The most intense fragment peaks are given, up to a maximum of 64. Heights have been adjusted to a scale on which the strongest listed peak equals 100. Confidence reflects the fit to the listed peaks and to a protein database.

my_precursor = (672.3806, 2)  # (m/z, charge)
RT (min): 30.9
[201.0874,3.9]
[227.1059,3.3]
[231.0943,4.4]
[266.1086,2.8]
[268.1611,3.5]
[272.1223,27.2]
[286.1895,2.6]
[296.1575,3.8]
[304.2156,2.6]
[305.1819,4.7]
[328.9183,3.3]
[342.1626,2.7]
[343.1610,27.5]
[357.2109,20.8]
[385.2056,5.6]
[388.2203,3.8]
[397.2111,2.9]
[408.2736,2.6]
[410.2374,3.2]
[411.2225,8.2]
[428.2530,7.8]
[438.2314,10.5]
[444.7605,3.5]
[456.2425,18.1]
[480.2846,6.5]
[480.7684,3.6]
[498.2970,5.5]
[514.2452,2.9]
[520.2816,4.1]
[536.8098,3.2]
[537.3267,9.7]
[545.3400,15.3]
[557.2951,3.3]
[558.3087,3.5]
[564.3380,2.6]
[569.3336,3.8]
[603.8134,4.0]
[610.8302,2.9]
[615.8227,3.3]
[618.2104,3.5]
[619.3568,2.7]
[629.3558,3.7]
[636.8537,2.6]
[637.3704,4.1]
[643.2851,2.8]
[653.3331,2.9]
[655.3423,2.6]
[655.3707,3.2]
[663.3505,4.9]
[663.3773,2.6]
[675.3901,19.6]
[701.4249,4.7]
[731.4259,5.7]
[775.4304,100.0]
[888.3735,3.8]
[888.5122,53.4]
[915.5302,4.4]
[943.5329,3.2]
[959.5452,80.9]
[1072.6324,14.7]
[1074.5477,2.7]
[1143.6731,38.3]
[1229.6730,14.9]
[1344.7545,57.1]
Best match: AEALAITEEIKR - 99%
PTMs: none | Neutral mass: 1342.747 Da
Fragment matches:
b(2): 201.0874
b(3): 272.1223
y(2)-NH3: 286.1895
a(4): 357.2109
b(4): 385.2056
y(6)²⁺: 388.2203
a(5): 428.2530
b(5)-H2O: 438.2314
y(7)²⁺: 444.7605
b(5): 456.2425
y(8)²⁺: 480.2846
y(4): 545.3400
b(6): 569.3336
y(11)²⁺: 636.8537
precursor-H2O²⁺: 663.3773
y(6): 775.4304
y(7): 888.5122
y(8): 959.5452
y(9): 1072.6324
y(10): 1143.6731

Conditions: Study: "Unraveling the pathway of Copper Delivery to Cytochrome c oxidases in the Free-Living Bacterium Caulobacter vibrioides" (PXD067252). The sample material stems from Caulobacter vibrioides NA1000. Sample conditions: strain: NA1000; material: whole cells. Digestion of the proteins employed trypsin. Mass spectrometer: timsTOF Pro.